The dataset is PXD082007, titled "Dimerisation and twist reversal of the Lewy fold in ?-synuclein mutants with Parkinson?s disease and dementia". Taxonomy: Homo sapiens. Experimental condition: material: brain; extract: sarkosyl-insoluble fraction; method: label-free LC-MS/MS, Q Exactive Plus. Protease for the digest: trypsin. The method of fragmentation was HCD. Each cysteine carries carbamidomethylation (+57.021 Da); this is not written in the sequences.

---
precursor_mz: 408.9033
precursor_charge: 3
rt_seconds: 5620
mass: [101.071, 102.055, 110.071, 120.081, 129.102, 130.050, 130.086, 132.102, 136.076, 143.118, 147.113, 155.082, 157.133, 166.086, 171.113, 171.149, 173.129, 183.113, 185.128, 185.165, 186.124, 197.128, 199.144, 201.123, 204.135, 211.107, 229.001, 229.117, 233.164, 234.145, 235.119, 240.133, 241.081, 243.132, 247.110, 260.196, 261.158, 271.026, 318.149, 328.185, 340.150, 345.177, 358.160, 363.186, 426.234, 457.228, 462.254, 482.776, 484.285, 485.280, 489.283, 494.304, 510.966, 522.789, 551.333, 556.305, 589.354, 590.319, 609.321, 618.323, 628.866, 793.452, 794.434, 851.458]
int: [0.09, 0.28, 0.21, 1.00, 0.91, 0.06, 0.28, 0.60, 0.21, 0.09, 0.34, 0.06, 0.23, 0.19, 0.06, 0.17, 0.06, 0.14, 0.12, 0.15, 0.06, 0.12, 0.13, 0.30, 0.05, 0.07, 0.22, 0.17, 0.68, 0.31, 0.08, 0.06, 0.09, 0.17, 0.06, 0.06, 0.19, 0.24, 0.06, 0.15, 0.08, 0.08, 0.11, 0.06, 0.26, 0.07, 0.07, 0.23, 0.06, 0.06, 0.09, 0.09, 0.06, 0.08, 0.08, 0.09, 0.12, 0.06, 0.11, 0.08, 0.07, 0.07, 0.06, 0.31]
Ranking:
* LFIGGKFVESK: high, 99%
Mods: none
Chemical formula: C59H93N13O15
Calculated monoisotopic mass: 1223.6914 Da
Error: -2.7 ppm
Protein's organism: Homo sapiens
Observed mass: 1223.688 Da
Fragment matches: immonium F at 120.081; y1-H2O at 129.102; a2 at 233.164; y1 at 147.113; y8 at 851.458; y2 at 234.145; y1-NH3 at 130.086; immonium E at 102.055; y8++ at 426.234; y9++ at 482.776; b2 at 261.158; y5 at 609.321; y10++ at 556.305; y3-H2O at 345.177; y4 at 462.254; y7 at 794.434; y3 at 363.186